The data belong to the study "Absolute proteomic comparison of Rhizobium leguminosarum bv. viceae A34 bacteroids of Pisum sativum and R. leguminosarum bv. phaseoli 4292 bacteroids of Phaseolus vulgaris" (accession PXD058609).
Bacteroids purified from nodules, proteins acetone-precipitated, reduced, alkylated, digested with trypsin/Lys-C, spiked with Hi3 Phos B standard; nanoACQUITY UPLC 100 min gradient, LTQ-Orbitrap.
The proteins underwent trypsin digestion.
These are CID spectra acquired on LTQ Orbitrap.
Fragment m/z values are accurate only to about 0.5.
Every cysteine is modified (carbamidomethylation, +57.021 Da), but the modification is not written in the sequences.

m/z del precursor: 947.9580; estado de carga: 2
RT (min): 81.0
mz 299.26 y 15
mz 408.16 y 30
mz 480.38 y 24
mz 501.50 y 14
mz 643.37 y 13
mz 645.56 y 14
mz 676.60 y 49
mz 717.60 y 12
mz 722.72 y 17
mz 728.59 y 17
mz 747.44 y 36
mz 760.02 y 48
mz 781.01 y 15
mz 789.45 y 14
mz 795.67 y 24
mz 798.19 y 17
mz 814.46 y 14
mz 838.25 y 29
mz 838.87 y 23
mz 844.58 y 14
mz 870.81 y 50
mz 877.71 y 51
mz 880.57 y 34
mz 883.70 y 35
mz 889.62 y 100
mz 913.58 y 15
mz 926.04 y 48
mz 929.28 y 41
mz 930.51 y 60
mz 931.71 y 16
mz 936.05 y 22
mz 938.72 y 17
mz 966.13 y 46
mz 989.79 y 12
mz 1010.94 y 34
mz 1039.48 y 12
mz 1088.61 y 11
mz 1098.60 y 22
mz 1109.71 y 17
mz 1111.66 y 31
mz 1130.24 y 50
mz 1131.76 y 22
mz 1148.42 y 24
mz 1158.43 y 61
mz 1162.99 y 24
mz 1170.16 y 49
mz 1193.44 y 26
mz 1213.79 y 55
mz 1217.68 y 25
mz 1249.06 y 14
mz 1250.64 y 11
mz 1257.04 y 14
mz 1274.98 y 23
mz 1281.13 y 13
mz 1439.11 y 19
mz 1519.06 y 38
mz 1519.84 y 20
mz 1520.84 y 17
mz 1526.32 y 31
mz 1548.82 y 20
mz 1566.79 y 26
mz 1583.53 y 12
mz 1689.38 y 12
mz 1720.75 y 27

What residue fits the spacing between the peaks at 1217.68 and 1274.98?
gap=57.30; residue=glycine (G); residue mass=57.02

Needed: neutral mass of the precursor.
Neutral mass = 2 × (m/z − 1.00728) = 1893.901 Da.

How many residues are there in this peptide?
A total of 18 residues.

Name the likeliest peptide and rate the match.
1) SAFAPFGEVIEADPASMR [0.99]

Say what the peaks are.
676.60 y6, 747.44 y7, 989.79 y9, 1088.61 y10, 1217.68 y11, 1274.98 y12, 1519.06 y14, 760.02 y14++, 795.67 y15++, 1720.75 b17, 789.45 b8-H2O

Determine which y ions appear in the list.
y6, y7, y9, y10, y11, y12, y14 and y15.